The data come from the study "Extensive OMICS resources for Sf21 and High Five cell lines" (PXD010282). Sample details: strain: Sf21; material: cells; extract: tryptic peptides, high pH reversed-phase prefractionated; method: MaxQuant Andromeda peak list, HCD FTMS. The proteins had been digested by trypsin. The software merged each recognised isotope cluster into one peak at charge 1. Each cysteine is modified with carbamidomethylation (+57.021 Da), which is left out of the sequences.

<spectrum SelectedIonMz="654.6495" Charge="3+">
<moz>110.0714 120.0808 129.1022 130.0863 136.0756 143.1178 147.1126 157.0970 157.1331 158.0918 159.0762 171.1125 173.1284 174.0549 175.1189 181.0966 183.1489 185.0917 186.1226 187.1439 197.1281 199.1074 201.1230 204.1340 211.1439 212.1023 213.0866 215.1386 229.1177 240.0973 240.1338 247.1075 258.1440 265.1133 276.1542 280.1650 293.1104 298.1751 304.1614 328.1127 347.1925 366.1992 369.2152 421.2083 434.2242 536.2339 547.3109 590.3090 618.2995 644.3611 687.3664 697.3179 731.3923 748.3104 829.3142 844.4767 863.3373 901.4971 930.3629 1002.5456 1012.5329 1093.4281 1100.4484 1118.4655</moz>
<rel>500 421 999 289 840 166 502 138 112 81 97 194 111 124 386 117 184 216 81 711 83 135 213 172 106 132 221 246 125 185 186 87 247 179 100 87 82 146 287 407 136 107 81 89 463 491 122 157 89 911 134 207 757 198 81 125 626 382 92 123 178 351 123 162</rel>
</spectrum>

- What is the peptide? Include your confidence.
    KEYDPDDPTGISPISAEK (99%)

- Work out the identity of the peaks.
  129.10 [y1-H2O]; 130.09 [y1-NH3]; 136.08 [imm Y]; 143.12 [int(GI-CO)]; 147.11 [y1]; 157.10 [int(SP-CO)]; 159.08 [int(TG)]; 171.11 [int(GI)]; 173.13 [int(IS-CO)]; 181.10 [int(PT-H2O)]; 183.15 [int(PI-CO)]; 185.09 [int(SP)]; 199.11 [int(PT)]; 201.12 [int(IS)]; 211.14 [int(PI)]; 213.09 [int(DP)]; 240.13 [b2-H2O]; 258.14 [b2]; 276.15 [y2]; 280.17 [int(ISP-H2O)]; 293.11 [int(EY)]; 298.18 [int(ISP)]; 328.11 [int(DPD)]; 347.19 [y3]; 366.20 [y7 2+]; 369.22 [int(PTGI)]; 421.21 [b3]; 434.22 [y4]; 536.23 [b4]; 547.31 [y5]; 644.36 [y6]; 731.39 [y7]; 748.31 [b6]; 844.48 [y8]; 863.34 [b7]; 901.50 [y9]; 1002.55 [y10]; 1100.45 [b10-H2O]; 1118.47 [b10]

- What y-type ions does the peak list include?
  y1, y2, y3, y4, y5, y6, y7, y8, y9 and y10.